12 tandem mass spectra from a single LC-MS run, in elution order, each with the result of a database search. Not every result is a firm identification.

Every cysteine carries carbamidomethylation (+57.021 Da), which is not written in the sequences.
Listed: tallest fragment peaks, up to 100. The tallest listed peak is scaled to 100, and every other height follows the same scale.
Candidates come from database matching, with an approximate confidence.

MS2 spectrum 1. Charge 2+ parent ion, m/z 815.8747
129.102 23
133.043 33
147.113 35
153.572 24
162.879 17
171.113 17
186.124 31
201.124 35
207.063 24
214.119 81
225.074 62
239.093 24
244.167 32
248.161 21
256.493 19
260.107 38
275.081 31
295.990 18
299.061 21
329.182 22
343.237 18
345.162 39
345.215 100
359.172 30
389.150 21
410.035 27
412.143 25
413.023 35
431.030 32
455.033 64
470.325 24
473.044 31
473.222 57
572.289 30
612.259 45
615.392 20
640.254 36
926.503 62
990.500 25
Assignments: y3 (345.22), y9-CH4SO (926.50), a5 (612.26), b5 (640.25), a2 (201.12), y1 (147.11), immonium C(cam) (133.04), internal-CNH (412.14), y9 (990.50), y1-H2O (129.10), y2 (248.16), b3 (389.15)
Candidates, best first:
  DLCNHPSNVM[Oxidation]TPTK isolated at M+1 (80%)
  another sequence or form (20%)
Observed mass: 1629.735 Da (M+1 peak)

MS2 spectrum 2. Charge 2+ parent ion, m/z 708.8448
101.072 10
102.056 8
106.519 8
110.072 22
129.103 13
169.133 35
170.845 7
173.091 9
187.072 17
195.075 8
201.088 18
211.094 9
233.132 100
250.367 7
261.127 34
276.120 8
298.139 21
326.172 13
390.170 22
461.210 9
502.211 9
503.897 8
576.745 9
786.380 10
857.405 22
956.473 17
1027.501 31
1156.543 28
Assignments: a2 (233.13), b2 (261.13), y10 (1027.50), y11 (1156.54), y8 (857.41), b3 (390.17), internal-PEA (298.14), internal-EA (201.09), y2-H2O (187.07), y9 (956.47), b3-CH4SO (326.17), immonium Q (101.07), y7 (786.38), y5 (502.21), b4 (461.21), internal-EA-CO (173.09), y3 (276.12), immonium E (102.06)
Candidates, best first:
  M[Oxidation]IEAVARQPEAEG (99%)
Modifications: oxidation on M1
Theoretical neutral mass: 1415.6715 Da
Precursor error: +2.5 ppm
Share of listed intensity explained: 76%
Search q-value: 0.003
Species: Nitrospira moscoviensis
Observed mass: 1415.675 Da
Cleavage: one end was not made by the enzyme
Residues whose order the peaks leave open: M1-I2, R7-Q8, P9-E10, A11-G13

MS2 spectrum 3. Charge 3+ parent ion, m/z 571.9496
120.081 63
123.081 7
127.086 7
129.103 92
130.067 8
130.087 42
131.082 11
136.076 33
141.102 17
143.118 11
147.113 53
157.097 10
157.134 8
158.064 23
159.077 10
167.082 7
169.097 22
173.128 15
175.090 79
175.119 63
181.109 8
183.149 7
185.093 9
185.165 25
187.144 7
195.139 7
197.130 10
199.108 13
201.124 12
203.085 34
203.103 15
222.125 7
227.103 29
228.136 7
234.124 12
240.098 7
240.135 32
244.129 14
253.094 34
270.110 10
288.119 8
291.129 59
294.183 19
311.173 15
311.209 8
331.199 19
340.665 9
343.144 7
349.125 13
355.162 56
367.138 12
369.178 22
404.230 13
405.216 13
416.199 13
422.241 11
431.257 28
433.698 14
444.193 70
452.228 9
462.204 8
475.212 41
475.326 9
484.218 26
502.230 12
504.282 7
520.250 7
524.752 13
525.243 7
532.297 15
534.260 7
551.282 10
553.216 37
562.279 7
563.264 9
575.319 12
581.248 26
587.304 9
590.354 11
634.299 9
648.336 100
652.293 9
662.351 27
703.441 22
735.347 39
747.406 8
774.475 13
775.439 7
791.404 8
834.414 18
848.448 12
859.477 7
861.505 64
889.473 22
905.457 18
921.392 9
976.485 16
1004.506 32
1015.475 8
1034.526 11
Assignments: y5 (648.34), y1-H2O (129.10), b4 (444.19), immonium F (120.08), b5 2+ (291.13), internal-PEQ (355.16), y1 (147.11), y1-NH3 (130.09), b9-H2O 2+ (475.21), b5 (581.25), b9 2+ (484.22), b7 2+ (369.18), y2 (294.18), b8 2+ (433.70), y3-H2O (404.23), y3-NH3 (405.22), b10-H2O 2+ (524.75), a4 (416.20), y7 (848.45), internal-PEQF (502.23), y3 (422.24), y9 (1034.53), internal-GET-H2O (270.11), y4 (551.28), b6 2+ (340.67), y6 (747.41), internal-GET (288.12), b10-NH3 2+ (525.24), y4-NH3 (534.26)
Candidates, best first:
  M[Oxidation]NT[Dehydrated]VHVGETVPEQFK (70%)
  another sequence or form (30%)
Observed mass: 1712.827 Da

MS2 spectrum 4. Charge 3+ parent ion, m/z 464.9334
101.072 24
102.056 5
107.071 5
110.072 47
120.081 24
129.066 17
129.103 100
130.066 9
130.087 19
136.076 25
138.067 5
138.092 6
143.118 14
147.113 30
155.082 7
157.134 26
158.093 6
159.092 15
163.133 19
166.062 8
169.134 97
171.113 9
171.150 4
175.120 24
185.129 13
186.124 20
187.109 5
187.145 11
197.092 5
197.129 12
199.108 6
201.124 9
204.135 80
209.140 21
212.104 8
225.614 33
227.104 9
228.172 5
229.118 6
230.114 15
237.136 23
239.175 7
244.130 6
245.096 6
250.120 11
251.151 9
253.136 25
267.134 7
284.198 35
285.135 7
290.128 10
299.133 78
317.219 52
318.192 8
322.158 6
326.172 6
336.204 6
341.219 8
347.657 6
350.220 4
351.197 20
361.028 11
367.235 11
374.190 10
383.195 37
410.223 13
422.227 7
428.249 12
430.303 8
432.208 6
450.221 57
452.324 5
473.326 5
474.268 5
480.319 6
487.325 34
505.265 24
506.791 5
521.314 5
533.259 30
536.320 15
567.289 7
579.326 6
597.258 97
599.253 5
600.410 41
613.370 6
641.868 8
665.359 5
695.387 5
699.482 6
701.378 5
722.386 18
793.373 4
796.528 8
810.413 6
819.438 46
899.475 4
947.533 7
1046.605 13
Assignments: y1-H2O (129.10), b5 (597.26), y2 (204.14), b5 2+ (299.13), b4 (450.22), y3 (317.22), immonium H (110.07), y6 (600.41), internal-LGI (284.20), y5 (487.33), b4 2+ (225.61), b5-CH4SO (533.26), y1 (147.11), y2-H2O (186.12), y1-NH3 (130.09), y11 2+ (536.32), internal-PVLG (367.24), b5-H2O 2+ (290.13), y8 (796.53), b1 (166.06), internal-GILG (341.22), y4 (430.30), a4 (422.23), b6 2+ (347.66), b4-H2O (432.21), internal-PVLGI (480.32), y7 (699.48), y2-NH3 (187.11), a1 (138.07), b7 (793.37)
Candidates, best first:
  [Formyl]-HRAGM[Oxidation]PVLGILGK (90%)
Modifications: formylation on the N-terminus and oxidation on M5
Theoretical neutral mass: 1391.7707 Da
Precursor error: +5.5 ppm
Share of listed intensity explained: 50%
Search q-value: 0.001
Observed mass: 1391.778 Da
Residues whose order the peaks leave open: A3-G4

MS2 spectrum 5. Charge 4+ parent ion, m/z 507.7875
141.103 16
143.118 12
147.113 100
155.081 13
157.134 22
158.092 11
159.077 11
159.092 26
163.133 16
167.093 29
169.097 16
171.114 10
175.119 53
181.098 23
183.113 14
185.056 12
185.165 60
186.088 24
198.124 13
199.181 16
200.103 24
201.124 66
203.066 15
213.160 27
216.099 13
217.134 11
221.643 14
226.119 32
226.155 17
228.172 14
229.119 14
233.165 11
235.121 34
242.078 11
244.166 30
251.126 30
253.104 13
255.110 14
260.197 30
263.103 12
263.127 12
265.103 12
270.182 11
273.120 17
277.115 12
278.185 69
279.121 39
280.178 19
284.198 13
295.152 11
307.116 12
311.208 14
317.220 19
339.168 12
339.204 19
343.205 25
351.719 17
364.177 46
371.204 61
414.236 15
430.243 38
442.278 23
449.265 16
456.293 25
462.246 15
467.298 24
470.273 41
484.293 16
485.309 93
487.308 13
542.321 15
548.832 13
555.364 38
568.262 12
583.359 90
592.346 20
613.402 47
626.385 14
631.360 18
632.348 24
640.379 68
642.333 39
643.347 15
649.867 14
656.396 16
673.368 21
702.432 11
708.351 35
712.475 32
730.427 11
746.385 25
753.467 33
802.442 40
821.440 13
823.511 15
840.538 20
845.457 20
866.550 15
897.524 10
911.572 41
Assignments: y1 (147.11), y5 (485.31), b5 (583.36), b3 (371.20), y6 (613.40), y9 (911.57), b4 (470.27), a5 (555.36), y7 (712.48), internal-PAG (226.12), y2 (260.20), a3 (343.21), y9 2+ (456.29), a4 (442.28), b7 (845.46), y8 (840.54), y12 2+ (592.35), y3 (317.22), internal-PAGL (339.20), internal-SGQ (273.12), internal-DRVL (484.29), y8-NH3 (823.51), internal-SGQ-H2O (255.11), y13 2+ (649.87), y11 2+ (548.83), a6 (702.43), b6 (730.43)
Candidates, best first:
  VDRVLFDSGQAQVKPAGLK (99%)
Modifications: none
Theoretical neutral mass: 2027.1164 Da
Precursor error: +2.2 ppm
Share of listed intensity explained: 36%
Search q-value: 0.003
Species: Nitrospira moscoviensis
Observed mass: 2027.121 Da
Cleavage: one end was not made by the enzyme
Residues whose order the peaks leave open: V1-R3, G9-Q10, P15-A16

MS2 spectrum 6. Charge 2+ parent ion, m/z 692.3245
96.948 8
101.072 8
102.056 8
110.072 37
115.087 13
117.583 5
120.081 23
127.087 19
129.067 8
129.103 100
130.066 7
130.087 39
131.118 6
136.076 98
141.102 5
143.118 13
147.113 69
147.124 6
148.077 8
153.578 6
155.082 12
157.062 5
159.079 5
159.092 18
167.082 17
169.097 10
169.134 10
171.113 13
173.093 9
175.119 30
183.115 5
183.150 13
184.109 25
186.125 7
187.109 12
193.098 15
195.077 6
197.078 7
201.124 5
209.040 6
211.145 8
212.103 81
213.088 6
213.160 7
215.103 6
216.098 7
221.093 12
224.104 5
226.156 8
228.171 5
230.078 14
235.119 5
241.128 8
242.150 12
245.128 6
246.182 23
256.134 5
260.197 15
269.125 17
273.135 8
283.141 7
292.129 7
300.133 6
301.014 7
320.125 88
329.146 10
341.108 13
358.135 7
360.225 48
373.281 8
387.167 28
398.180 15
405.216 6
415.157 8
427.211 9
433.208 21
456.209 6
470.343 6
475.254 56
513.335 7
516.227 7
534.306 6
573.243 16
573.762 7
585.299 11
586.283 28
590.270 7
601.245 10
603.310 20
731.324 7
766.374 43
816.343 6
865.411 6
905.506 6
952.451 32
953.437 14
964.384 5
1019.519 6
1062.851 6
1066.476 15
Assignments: y1-H2O (129.10), immonium Y (136.08), y1 (147.11), y4 (475.25), y3 (360.23), y6 (766.37), y1-NH3 (130.09), y7 (952.45), y5-NH3 (586.28), y2 (246.18), y5 (603.31), immonium W (159.09), internal-GPN (269.13), a2 (193.10), internal-PNW (398.18), b2 (221.09), b5-NH3 (601.25), internal-N[Deamidated]NV (329.15), immonium Q (101.07), b4-NH3 (415.16), internal-QN[Deamidated]N (358.14), y9-NH3 2+ (573.76), b3-H2O (300.13), y2-H2O (228.17)
Candidates, best first:
  YGPNWYQN[Deamidated]NVK (85%)
  YGPNWYQNN[Deamidated]VK (10%)
Positional isomers that this scan does not fully resolve.
Modifications: deamidation on N8
Theoretical neutral mass: 1382.6255 Da
Precursor error: +6.5 ppm
Share of listed intensity explained: 43%
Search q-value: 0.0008
Species: Nitrospira moscoviensis
Observed mass: 1382.634 Da
Residues whose order the peaks leave open: Y1-G2, P3-N4

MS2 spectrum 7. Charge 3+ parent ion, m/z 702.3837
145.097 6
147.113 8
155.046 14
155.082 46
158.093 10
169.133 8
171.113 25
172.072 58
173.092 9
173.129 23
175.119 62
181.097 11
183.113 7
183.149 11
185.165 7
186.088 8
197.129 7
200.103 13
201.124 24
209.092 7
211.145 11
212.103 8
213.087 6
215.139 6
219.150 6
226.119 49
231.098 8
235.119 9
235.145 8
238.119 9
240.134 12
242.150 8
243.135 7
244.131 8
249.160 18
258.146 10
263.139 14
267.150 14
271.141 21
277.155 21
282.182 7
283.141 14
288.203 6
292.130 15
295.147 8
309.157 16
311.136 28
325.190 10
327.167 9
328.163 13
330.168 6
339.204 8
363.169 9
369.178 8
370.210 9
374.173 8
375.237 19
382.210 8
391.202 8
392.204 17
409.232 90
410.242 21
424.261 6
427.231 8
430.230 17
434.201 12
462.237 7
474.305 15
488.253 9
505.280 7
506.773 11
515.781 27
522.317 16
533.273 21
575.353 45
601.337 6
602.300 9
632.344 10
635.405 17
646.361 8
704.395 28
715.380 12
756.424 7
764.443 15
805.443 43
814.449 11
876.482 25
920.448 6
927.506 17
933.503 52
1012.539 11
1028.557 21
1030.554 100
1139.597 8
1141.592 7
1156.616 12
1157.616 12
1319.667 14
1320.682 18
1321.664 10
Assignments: y10 (1030.55), y1 (175.12), y9 (933.50), internal-PGA (226.12), y5 (575.35), y7 (805.44), y6 (704.40), y10 2+ (515.78), y8 (876.48), b2 (171.11), b5 (533.27), internal-AAQ (271.14), y3 (375.24), y8-NH3 2+ (430.23), y4 (474.31), internal-AAQY (434.20), b8-H2O (814.45), y10-H2O (1012.54), y10-H2O 2+ (506.77), b6 (632.34), y1-NH3 (158.09), internal-PGAT (327.17), internal-AQY (363.17), b4 (370.21), b3 (242.15), internal-QYV (391.20), internal-AQYV (462.24), y11-H2O (1141.59), a5 (505.28), y2 (288.20), internal-SLE (330.17)
Candidates, best first:
  VAAQYVLSLEPGATETVSLR isolated at M+1 (99%)
Modifications: none
Theoretical neutral mass: 2103.1212 Da
Share of listed intensity explained: 42%
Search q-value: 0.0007
Species: Nitrospira moscoviensis
Observed mass: 2104.129 Da (M+1 peak)
Residues whose order the peaks leave open: V1-A2, L7-E10

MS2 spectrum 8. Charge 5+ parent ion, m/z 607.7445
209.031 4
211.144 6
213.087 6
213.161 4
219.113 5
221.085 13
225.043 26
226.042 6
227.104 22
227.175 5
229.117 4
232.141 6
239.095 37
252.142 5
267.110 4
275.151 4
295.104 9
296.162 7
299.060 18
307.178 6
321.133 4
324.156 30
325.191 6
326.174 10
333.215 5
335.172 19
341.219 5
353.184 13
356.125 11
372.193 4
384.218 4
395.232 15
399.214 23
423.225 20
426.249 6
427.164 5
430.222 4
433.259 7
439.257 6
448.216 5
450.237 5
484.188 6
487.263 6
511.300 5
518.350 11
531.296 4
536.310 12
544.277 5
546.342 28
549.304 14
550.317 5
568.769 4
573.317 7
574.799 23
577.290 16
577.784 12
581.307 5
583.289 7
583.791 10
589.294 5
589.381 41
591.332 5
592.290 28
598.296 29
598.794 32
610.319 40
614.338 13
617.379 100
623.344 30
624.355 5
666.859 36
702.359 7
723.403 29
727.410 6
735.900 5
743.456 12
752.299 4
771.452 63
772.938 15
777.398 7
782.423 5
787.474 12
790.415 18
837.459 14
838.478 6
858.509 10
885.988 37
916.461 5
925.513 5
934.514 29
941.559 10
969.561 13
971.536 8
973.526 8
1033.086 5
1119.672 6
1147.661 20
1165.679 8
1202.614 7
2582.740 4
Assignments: b5 (617.38), b7 (771.45), a5 (589.38), y10 2+ (610.32), y15 2+ (885.99), y11 2+ (666.86), internal-PPE (324.16), y16 3+ (623.34), y12 2+ (723.40), y16 2+ (934.51), b4 (546.34), y9 2+ (574.80), internal-PE (227.10), internal-VPPE (423.23), b11-H2O (1147.66), y6 (790.42), internal-PTPV (395.23), y13 2+ (772.94), y14 2+ (837.46), internal-PGPTPV (549.30), internal-PGPT (353.18), b9 (969.56), a7 (743.46), internal-PPEVL (536.31), a4 (518.35), internal-PEV (326.17), a9 (941.56), b11 (1165.68), internal-PTP (296.16), b3 (433.26), y10-NH3 (1202.61), internal-PEVL (439.26), b8-NH3 2+ (426.25), y16-H2O 2+ (925.51), internal-LL (227.18), internal-PGPTP (450.24), internal-EV (229.12), internal-AMAR (430.22), internal-VL (213.16)
Candidates, best first:
  RYLLAPGPTPVPPEVLLAMARPMIHHR isolated at M+2 (99%)
Modifications: none
Theoretical neutral mass: 3031.6728 Da
Share of listed intensity explained: 58%
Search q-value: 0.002
Species: Nitrospira moscoviensis
Observed mass: 3033.686 Da (M+2 peak)
Residues whose order the peaks leave open: R1-L3, P6-G7, P8-T9, P10-V11, M19-R21, P22-R27

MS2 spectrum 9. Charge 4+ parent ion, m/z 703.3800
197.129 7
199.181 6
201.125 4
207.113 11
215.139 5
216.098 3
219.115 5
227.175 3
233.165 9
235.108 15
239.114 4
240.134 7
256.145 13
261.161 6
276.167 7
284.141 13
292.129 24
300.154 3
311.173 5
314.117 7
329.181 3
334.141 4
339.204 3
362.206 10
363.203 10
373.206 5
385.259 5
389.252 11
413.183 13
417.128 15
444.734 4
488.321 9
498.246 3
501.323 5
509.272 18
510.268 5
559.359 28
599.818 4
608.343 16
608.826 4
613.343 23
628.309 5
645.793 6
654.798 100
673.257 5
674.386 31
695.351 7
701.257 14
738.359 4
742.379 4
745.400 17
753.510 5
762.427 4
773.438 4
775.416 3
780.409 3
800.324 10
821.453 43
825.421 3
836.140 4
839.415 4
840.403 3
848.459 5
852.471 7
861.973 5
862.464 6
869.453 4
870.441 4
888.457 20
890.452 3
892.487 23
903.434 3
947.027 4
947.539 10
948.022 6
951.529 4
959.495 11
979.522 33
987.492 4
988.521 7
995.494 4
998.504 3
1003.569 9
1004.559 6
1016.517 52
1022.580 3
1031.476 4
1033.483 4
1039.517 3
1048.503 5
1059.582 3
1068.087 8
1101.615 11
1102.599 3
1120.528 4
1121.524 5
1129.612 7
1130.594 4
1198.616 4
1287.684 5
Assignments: b3 (292.13), b2 (235.11), a2 (207.11), y18 2+ (1003.57), y19 2+ (1068.09), y4 (501.32), y15 2+ (861.97), y23 2+ (1287.68), y17 2+ (947.03), y19-NH3 2+ (1059.58)
Candidates, best first:
  YAGVPWELGLAETHQTLVLNDLRGR isolated at M+2 (85%)
  another sequence or form (15%)
Modifications: none
Theoretical neutral mass: 2807.4719 Da
Share of listed intensity explained: 9%
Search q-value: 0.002
Species: Nitrospira moscoviensis
Observed mass: 2809.491 Da (M+2 peak)
Residues whose order the peaks leave open: Y1-A2, V4-W6, G9-L10, A11-D21, L22-R25

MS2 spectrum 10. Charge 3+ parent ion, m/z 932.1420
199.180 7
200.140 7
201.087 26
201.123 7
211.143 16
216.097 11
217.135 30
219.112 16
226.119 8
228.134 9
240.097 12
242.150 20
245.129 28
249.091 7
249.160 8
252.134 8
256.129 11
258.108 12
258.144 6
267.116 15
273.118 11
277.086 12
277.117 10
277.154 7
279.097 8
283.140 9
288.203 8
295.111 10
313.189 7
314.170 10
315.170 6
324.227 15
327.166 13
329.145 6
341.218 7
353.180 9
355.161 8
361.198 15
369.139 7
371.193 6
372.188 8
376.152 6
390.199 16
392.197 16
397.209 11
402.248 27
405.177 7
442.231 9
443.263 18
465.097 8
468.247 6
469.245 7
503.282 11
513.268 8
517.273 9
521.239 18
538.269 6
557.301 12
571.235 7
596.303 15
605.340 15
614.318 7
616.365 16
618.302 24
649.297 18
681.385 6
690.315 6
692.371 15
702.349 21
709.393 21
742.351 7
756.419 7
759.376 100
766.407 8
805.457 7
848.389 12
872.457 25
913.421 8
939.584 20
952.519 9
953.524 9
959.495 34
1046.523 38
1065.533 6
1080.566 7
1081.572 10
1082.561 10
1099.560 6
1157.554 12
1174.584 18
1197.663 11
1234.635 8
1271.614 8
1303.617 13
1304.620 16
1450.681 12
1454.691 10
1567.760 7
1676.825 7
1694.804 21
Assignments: y7 (759.38), y10 (1046.52), y9 (959.50), y3 (402.25), b2 (201.09), y8 (872.46), y6 (702.35), y15 (1694.80), b7-H2O (709.39), internal-PFFE (521.24), internal-PFFEQ (649.30), y11 (1174.58), y12 isotope (1304.62), internal-PFF (392.20), b6-H2O (596.30), y12 (1303.62), y11-NH3 (1157.55), y13 (1450.68), internal-GSQ (273.12), b3 (314.17), b11-NH3 (1081.57), b4 (442.23), internal-LGG (228.13), y4 (517.27), b5 (513.27), y2 (288.20), b8-H2O (766.41), internal-GSQV (372.19), y15-H2O (1676.83), internal-LQA (313.19), y7-NH3 (742.35), internal-FEQ (405.18), b11-H2O (1080.57), b6 (614.32), y7-H2O 2+ (371.19), internal-IGS (258.14)
Candidates, best first:
  AELQATIGSQVPFFEQSSLGGQDNLR isolated at M+2 (98%)
Modifications: none
Theoretical neutral mass: 2791.3777 Da
Share of listed intensity explained: 46%
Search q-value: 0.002
Species: Nitrospira moscoviensis
Observed mass: 2793.404 Da (M+2 peak)
Residues whose order the peaks leave open: A1-E2, I7-V11, P12-F13, G21-Q22, L25-R26

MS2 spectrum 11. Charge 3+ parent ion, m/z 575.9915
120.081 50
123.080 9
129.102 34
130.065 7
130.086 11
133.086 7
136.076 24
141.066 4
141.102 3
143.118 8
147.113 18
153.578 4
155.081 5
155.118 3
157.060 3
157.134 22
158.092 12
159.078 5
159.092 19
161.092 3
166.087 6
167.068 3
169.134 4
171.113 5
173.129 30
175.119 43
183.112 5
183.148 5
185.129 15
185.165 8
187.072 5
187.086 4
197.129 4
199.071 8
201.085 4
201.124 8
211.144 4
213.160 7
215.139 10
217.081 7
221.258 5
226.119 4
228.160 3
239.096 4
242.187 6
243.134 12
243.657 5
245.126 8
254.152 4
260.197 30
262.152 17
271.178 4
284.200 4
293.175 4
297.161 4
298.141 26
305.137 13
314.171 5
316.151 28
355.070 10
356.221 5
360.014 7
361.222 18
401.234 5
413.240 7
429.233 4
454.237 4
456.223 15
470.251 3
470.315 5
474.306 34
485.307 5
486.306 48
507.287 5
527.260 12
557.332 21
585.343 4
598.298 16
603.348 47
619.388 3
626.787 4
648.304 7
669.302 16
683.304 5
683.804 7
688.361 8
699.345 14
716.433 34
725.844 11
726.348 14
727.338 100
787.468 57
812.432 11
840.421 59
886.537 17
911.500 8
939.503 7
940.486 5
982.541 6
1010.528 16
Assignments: b7 (727.34), b8 (840.42), y7 (787.47), y5 (603.35), y1 (175.12), y6 (716.43), y4 (474.31), y3 (361.22), y8 (886.54), y2 (262.15), b6 (598.30), b10 (1010.53), b4 (456.22), a7 (699.35), b5 (527.26), y1-NH3 (158.09), a8 (812.43), a9 (911.50), y2-NH3 (245.13), b9 (939.50), internal-AELV (413.24), a10 (982.54), internal-IEL (356.22), internal-AEL (314.17), internal-LVA (284.20), y5-H2O (585.34), y5-H2O 2+ (293.18), internal-ELVS (429.23), b9 2+ (470.25)
Candidates, best first:
  [Formyl]-RVGDAAELVAIELVSR (80%)
  another sequence or form (20%)
Observed mass: 1724.953 Da

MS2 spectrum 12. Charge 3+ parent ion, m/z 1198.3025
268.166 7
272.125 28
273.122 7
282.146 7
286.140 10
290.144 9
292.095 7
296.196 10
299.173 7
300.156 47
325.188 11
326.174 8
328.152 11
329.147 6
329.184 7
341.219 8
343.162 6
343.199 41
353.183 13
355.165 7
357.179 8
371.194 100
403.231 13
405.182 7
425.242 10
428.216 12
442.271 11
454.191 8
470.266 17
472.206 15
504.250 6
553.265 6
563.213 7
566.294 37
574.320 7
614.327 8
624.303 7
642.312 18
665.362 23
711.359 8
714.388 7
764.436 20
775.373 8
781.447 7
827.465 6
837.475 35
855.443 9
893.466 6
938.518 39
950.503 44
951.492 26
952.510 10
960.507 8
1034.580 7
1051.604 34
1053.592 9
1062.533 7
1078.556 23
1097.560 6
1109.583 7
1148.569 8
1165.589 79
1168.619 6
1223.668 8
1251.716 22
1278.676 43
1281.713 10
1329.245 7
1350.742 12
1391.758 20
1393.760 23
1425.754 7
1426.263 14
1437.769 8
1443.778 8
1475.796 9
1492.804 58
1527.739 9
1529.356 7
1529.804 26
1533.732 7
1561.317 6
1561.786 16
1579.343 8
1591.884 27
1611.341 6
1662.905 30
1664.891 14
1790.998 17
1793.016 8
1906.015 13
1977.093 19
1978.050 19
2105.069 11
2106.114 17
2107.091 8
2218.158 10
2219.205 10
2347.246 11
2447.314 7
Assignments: b4 (371.19), y10 (1165.59), y13 (1492.80), internal-VAE (300.16), y8 (950.50), y11 (1278.68), a4 (343.20), y4 (566.29), y15 (1662.91), internal-VGD (272.13), y14 (1591.88), y5 (665.36), y26-CH4SO 2+ (1393.76), y9 (1078.56), y12 (1391.76), y6 (764.44), y18 (1977.09), b7 (642.31), y16 (1791.00), b5 (470.27), y26 2+ isotope (1426.26), y3 (403.23), y17 (1906.02), b4-H2O (353.18), internal-LQAD (428.22), a5 (442.27), y21 (2347.25), internal-EVG (286.14), y2 (290.14), y13-NH3 (1475.80), y22 2+ (1223.67), y10-NH3 (1148.57), internal-AEVG (357.18), internal-SGM[Oxidation]I (405.18), y2-NH3 (273.12), internal-VAE-H2O (282.15), y26 2+ (1425.75), b7-H2O (624.30), internal-SGM[Oxidation] (292.10), internal-LSQ (329.18), y7 (893.47), y29 2+ (1561.32)
Candidates, best first:
  AVAEVGDVSGM[Oxidation]IVELQADKAVTLLSQGEVVYLDR isolated at M+2 (90%)
Modifications: oxidation on M11
Theoretical neutral mass: 3589.8549 Da
Share of listed intensity explained: 59%
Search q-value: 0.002
Species: Nitrospira moscoviensis
Observed mass: 3591.886 Da (M+2 peak)
Residues whose order the peaks leave open: A1-E4, G6-D7, S9-I12, E14-Q16, D33-R34

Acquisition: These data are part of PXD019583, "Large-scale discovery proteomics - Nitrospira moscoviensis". This sample is of Nitrospira moscoviensis origin. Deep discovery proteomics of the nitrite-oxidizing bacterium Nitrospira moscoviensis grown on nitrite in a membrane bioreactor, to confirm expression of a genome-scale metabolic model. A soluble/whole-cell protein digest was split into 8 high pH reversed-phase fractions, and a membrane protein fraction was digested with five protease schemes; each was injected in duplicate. The digest was prepared with trypsin. The instrument used was Q Exactive.